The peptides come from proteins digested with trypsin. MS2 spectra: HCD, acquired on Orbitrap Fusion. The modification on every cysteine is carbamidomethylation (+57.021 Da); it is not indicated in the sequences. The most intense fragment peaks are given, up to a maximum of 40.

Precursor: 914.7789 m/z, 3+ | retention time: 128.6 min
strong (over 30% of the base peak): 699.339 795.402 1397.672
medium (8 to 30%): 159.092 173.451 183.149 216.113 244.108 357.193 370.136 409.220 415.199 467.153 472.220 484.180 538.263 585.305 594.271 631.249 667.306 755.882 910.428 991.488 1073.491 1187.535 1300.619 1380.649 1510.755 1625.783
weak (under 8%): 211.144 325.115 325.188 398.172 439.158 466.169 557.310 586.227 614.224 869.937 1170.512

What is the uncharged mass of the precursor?
Taking the proton mass 1.00728 off the m/z and then multiplying by 3 gives 2741.315 Da.

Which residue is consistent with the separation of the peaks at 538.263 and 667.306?
gap=129.043; residue=glutamate (E); residue mass=129.043

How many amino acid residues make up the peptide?
Residue count: 24.

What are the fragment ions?
409.220 = y3; 538.263 = y4; 667.306 = y5; 795.402 = y6; 910.428 = y7; 1073.491 = y8; 1187.535 = y9; 594.271 = y9^2+; 1300.619 = y10; 1397.672 = y11; 699.339 = y11^2+; 1510.755 = y12; 755.882 = y12^2+; 1625.783 = y13; 869.937 = y14^2+; 991.488 = y16^2+; 1170.512 = y9-NH3; 1380.649 = y11-NH3; 370.136 = b5-NH3; 484.180 = b6-NH3; 631.249 = b7-NH3; 183.149 = internal LP-CO; 211.144 = internal LP; 216.113 = internal GW-CO; 244.108 = internal GW; 325.188 = internal PIN; 357.193 = internal LGW; 415.199 = internal WLD; 472.220 = internal GWLD; 159.092 = W immonium

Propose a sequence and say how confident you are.
SGAGNNFLGWLDLPINYDKEEFSR
Estimated probability: 0.99

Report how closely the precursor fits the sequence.
The deviation from the calculated m/z of 914.7768 is +2.3 ppm.